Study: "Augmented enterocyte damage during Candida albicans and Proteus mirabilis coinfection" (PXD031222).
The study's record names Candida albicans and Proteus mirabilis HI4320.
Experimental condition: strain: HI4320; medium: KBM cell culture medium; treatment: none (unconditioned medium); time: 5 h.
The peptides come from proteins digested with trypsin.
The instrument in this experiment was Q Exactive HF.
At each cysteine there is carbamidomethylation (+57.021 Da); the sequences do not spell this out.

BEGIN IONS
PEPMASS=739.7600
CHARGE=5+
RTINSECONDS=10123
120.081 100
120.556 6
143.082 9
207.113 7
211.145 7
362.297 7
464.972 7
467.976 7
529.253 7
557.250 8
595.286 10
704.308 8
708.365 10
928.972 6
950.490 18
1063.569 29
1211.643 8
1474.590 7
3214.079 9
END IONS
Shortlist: {"AAFSFQGHPEASPGPHDAAPLFDHFIELIEQYR": "weak, 60%"}
Fragment ions:
* 120.081 = Imm-F
* 143.082 = b2
* 211.145 = int. PL
* 595.286 = y4
* 708.365 = y5
* 950.490 = y7
* 1063.569 = y8